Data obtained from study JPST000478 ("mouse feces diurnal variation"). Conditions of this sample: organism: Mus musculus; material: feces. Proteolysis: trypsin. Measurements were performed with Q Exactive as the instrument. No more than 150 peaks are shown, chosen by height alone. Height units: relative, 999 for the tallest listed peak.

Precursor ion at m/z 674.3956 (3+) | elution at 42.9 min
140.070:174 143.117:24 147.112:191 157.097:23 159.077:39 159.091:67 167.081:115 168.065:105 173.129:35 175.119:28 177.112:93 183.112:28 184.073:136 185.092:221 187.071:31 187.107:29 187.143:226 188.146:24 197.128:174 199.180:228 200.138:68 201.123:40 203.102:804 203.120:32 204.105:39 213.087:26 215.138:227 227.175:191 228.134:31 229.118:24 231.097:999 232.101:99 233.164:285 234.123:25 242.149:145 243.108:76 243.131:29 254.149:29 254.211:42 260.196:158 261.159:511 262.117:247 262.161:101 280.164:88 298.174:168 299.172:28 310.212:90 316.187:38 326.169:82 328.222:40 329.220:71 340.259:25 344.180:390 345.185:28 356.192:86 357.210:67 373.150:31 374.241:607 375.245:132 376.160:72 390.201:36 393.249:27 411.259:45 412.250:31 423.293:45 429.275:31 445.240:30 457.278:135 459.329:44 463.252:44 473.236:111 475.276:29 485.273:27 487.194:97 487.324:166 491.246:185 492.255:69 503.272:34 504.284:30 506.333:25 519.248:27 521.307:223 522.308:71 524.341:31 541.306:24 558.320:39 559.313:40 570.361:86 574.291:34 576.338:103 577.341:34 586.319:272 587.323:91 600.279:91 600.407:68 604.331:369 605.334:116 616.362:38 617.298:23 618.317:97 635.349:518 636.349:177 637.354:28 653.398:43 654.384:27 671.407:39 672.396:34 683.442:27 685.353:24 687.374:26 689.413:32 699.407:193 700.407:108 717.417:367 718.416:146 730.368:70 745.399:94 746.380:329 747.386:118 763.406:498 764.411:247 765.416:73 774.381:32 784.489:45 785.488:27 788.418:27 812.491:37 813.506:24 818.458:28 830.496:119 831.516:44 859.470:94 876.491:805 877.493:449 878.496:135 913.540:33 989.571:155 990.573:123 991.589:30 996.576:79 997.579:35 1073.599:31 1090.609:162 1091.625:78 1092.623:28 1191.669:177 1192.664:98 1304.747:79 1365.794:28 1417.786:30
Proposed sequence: TELFLILTTILQNFNLK
P(correct): 99%
Other candidates: none close
Formula: C96H157N21O26
Mass error: +2.0 ppm
Cleavages seen: 15 of 16
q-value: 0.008
Observed mass: 2020.165 Da
Peak assignments:
y1	147.112
int(LT-CO)	187.143
int(LT-CO) 13C	188.146
int(LT-H2O)	197.128
int(LI-CO)	199.180
int(NL-CO)	200.138
a2	203.102
a2 13C	204.105
b2-H2O	213.087
int(LT)	215.138
int(LI)	227.175
int(NL)	228.134
b2	231.097
b2 13C	232.101
int(NF-CO)	234.123
int(LQ)	242.149
int(QN)	243.108
int(EL)	243.131
y2	260.196
y4^2	261.159
int(NF)	262.117
int(ILT-H2O)	310.212
a3	316.187
b3-H2O	326.169
int(ILT)	328.222
int(LIL)	340.259
b3	344.180
b3 13C	345.185
int(LQN)	356.192
y3-NH3	357.210
y3	374.241
y3 13C	375.245
int(NFN)	376.160
int(ELF)	390.201
a4	463.252
b4-H2O	473.236
int(LFLI)	487.324
b4	491.246
y4-NH3	504.284
y4	521.307
y4 13C	522.308
a5	576.338
a5 13C	577.341
b5-H2O	586.319
b5-H2O 13C	587.323
b5	604.331
b5 13C	605.334
y5-NH3	618.317
y5	635.349
y5 13C	636.349
y5 13C2	637.354
b6-H2O	699.407
b6-H2O 13C	700.407
b6	717.417
b6 13C	718.416
y6-NH3	746.380
y6-NH3 13C	747.386
y6	763.406
y6 13C	764.411
y6 13C2	765.416
b7-H2O	812.491
b7	830.496
y7-NH3	859.470
y7	876.491
y7 13C	877.493
y7 13C2	878.496
b8-H2O	913.540
y8	989.571
y8 13C	990.573
y9-NH3	1073.599
y9	1090.609
y10	1191.669
y10 13C	1192.664
y11	1304.747